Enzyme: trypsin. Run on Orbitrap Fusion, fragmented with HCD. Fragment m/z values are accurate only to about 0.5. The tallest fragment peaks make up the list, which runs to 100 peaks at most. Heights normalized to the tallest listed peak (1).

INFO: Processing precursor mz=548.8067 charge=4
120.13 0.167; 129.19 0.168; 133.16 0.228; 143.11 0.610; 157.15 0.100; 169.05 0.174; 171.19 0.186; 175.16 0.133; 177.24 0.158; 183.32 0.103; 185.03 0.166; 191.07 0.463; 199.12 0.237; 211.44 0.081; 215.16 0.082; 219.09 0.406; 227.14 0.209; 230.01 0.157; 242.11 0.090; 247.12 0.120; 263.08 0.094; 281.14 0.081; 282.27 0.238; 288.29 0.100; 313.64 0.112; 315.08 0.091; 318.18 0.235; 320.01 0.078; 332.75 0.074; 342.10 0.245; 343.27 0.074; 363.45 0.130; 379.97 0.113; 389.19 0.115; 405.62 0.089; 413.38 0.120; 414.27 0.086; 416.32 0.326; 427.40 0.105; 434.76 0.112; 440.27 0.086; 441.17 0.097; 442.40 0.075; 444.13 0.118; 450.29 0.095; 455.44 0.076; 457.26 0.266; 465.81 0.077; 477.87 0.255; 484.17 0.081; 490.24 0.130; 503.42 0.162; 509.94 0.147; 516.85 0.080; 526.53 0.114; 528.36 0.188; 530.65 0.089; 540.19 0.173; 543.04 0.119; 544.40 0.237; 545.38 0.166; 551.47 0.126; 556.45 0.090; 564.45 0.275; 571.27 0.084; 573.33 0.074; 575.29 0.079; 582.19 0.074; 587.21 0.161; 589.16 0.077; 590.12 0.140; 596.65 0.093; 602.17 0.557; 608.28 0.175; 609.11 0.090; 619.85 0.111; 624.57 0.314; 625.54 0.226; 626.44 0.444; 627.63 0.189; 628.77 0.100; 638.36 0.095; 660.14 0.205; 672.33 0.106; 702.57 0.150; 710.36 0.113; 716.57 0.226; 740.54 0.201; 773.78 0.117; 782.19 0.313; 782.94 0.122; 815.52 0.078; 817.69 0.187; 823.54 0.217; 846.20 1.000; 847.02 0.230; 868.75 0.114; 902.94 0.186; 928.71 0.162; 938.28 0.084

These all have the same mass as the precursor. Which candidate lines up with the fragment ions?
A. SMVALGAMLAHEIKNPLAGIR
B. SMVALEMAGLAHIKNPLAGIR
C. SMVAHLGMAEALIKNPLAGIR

Option A. Matched b and y ions: 26 for A, 19 for B and 20 for C.

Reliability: 99%
Ions assigned: [(175.16, "y1"), (288.29, "y2"), (416.32, "y4"), (626.44, "y6"), (740.54, "y7"), (624.57, "y11^2+"), (660.14, "y12^2+"), (716.57, "y13^2+"), (782.19, "y14^2+"), (817.69, "y15^2+"), (846.20, "y16^2+"), (602.17, "y17^3+"), (938.28, "y18^2+"), (219.09, "b2"), (318.18, "b3"), (389.19, "b4"), (157.15, "y1-18"), (191.07, "a2"), (627.63, "y6 iso1")]